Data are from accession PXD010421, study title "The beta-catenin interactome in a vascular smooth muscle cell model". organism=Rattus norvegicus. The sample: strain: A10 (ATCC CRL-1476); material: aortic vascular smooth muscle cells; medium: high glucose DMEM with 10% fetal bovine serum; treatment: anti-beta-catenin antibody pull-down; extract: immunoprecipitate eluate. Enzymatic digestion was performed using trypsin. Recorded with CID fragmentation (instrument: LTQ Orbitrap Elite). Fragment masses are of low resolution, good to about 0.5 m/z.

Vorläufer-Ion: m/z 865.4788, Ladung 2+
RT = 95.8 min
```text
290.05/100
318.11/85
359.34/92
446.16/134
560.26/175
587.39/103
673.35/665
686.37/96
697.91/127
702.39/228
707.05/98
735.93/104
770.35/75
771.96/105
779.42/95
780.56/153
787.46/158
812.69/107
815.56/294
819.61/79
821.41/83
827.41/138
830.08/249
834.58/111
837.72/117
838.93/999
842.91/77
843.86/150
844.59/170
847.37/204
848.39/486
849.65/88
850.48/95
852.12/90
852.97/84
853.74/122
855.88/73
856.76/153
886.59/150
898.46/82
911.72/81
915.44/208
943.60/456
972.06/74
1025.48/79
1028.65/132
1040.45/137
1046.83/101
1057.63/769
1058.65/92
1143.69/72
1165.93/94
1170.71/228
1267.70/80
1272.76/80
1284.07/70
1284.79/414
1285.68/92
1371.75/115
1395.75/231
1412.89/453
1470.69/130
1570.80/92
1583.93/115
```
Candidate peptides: {"(cam)-IFQNLNGALDEVVLK": "strong"}
Elemental formula: C78H128N20O24
Theoretical neutral mass: 1728.9410 Da
Mass error: +1.2 ppm
Backbone bonds with an ion: 14 of 14
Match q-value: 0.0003
Protein match: Multifunctional procollagen lysine hydroxylase and glycosyltransferase LH3 (Plod3, Q5U367)
Peak labels: 290.05 = a2 | 318.11 = b2 | 359.34 = y3 | 446.16 = b3 | 560.26 = b4 | 587.39 = y5 | 673.35 = b5 | 702.39 = y6 | 707.05 = y13^2+ | 770.35 = b6-17 | 780.56 = y14^2+ | 787.46 = b6 | 815.56 = y7 | 827.41 = b7-17 | 844.59 = b7 | 856.76 = prec-18^2+ | 886.59 = y8 | 898.46 = b8-17 | 915.44 = b8 | 943.60 = y9 | 1028.65 = b9 | 1057.63 = y10 | 1058.65 = y10 isotope | 1143.69 = b10 | 1170.71 = y11 | 1267.70 = y12-17 | 1272.76 = b11 | 1284.79 = y12 | 1285.68 = y12 isotope | 1371.75 = b12 | 1395.75 = y13-17 | 1412.89 = y13 | 1470.69 = b13 | 1583.93 = b14